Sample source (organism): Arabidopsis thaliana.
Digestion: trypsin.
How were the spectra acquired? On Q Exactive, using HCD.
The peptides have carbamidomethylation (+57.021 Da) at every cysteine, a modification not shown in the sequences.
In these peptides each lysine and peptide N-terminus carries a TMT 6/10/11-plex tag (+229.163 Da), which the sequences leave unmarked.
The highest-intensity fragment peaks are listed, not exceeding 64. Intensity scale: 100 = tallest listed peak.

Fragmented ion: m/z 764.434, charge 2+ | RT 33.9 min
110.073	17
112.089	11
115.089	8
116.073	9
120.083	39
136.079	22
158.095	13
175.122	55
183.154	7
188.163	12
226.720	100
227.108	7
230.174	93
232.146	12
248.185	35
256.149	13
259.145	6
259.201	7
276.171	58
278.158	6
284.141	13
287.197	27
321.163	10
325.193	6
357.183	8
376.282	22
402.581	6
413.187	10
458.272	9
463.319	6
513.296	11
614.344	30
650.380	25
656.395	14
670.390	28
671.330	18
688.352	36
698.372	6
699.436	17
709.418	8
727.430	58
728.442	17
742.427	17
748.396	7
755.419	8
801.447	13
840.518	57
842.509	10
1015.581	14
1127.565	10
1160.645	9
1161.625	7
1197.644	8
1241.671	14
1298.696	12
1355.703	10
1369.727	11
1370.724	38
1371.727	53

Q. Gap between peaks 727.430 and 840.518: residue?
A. A difference of 113.088 is observed; it matches leucine or isoleucine (L/I), residue mass 113.084.

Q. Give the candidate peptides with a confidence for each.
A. GPETLIPWETR (99%)

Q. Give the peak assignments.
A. intact tag 230.17; b5 727.43; y2 276.17; b6 840.52; y1 175.12; y5 688.35; b4 614.34; b1 287.20; y5-NH3 671.33; b5 isotope 728.44; a5 699.44; y8 1015.58; y10 1241.67; y6 801.45; y1-NH3 158.10; b3 513.30; immonium R-NH3 112.09; int PWE 413.19; parent-H2O++ 755.42; b5-H2O 709.42; a1 259.20; y2-NH3 259.15

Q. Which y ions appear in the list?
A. y1, y2, y5, y6, y8 and y10.

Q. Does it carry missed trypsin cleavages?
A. None present.

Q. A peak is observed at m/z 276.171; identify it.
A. Ion: y2. m/z: 276.171. Corresponds to the last 2 residues (TR), charge 1+.